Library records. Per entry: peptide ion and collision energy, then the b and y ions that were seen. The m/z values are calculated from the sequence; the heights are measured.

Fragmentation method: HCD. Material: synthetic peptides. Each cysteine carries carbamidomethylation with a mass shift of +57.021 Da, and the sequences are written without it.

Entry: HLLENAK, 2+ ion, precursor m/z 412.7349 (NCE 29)
{147.113, 83} (y1)
{218.150, 25} (y2)
{251.150, 90} (b2)
{332.193, 35} (y3)
{364.234, 6} (b3)
{461.235, 26} (y4)
{493.277, 29} (b4)
{574.320, 100} (y5)
{607.320, 33} (b5)
{678.357, 20} (b6)
{687.404, 64} (y6)

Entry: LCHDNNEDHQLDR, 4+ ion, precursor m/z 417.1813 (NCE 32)
{175.119, 100} (y1)
{202.119, 1} (y3++)
{206.094, 4} (b3++)
{263.608, 3} (b4++)
{266.148, 1} (y4++)
{274.122, 3} (b2)
{290.146, 33} (y2)
{320.629, 3} (b5++)
{334.677, 54} (y5++)
{377.650, 1} (b6++)
{379.146, 1} (b9+++)
{392.191, 27} (y6++)
{403.230, 69} (y3)
{411.181, 7} (b3)
{456.712, 6} (y7++)
{459.526, 10} (b11+++)
{464.868, 27} (y11+++)
{513.734, 9} (y8++)
{518.211, 25} (y12+++)
{526.208, 8} (b4)
{531.289, 82} (y4)
{568.215, 1} (b9++)
{570.755, 7} (y9++)
{628.269, 15} (y10++)
{632.244, 1} (b10++)
{640.251, 4} (b5)
{668.347, 24} (y5)
{688.786, 2} (b11++)
{696.798, 3} (y11++)
{754.294, 1} (b6)
{783.374, 10} (y6)
{912.417, 3} (y7)
{998.363, 1} (b8)
{1026.460, 1} (y8)
{1255.530, 1} (y10)

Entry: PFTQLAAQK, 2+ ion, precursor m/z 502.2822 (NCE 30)
{147.113, 18} (y1)
{245.128, 43} (b2)
{275.171, 11} (y2)
{346.176, 8} (b3)
{346.208, 15} (y3)
{380.222, 1} (y7++)
{417.246, 23} (y4)
{453.756, 1} (y8++)
{474.235, 12} (b4)
{530.330, 22} (y5)
{587.319, 9} (b5)
{658.388, 20} (y6)
{729.393, 6} (b7)
{759.436, 100} (y7)
{857.452, 2} (b8)
{906.504, 53} (y8)

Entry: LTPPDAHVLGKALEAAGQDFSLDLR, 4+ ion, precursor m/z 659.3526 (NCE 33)
{175.119, 14} (y1)
{215.139, 38} (b2)
{258.661, 1} (y4++)
{288.203, 100} (y2)
{375.711, 2} (y6++)
{400.896, 1} (b12+++)
{403.230, 16} (y3)
{497.254, 1} (y8++)
{516.314, 16} (y4)
{565.322, 1} (b11++)
{600.840, 3} (b12++)
{603.346, 48} (y5)
{704.380, 1} (y20+++)
{721.904, 1} (b14++)
{750.414, 31} (y6)
{807.424, 4} (y23+++)
{831.436, 1} (b8)
{865.441, 28} (y7)
{902.484, 1} (y17++)
{993.500, 6} (y8)
{1050.521, 23} (y9)
{1121.559, 13} (y10)
{1162.106, 1} (y22++)
{1192.596, 9} (y11)
{1321.638, 6} (y12)

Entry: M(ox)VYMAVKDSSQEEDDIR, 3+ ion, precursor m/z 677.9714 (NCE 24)
{175.119, 3} (y1)
{247.111, 33} (b2)
{288.203, 34} (y2)
{403.230, 3} (y3)
{410.174, 26} (b3)
{518.257, 4} (y4)
{541.215, 5} (b4)
{612.252, 5} (b5)
{628.786, 2} (b11++)
{647.299, 15} (y5)
{661.297, 15} (y11++)
{693.307, 2} (b12++)
{710.831, 15} (y12++)
{711.320, 16} (b6)
{746.350, 32} (y13++)
{776.342, 15} (y6)
{811.870, 43} (y14++)
{872.856, 4} (b15++)
{893.402, 100} (y15++)
{904.401, 5} (y7)
{942.936, 8} (y16++)
{991.433, 2} (y8)
{1041.474, 2} (b9)
{1193.492, 5} (y10)

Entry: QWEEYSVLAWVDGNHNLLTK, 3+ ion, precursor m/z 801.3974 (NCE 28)
{147.113, 45} (y1)
{248.160, 28} (y2)
{315.145, 30} (b2)
{361.245, 13} (y3)
{448.751, 21} (y8++)
{506.265, 9} (y9++)
{648.838, 44} (y11++)
{684.357, 70} (y12++)
{740.899, 61} (y13++)
{833.949, 100} (y15++)
{896.495, 33} (y8)
{915.481, 59} (y16++)
{980.002, 41} (y17++)
{1011.522, 96} (y9)
{1044.523, 36} (y18++)
{1110.590, 67} (y10)
{1296.670, 41} (y11)
{1367.707, 31} (y12)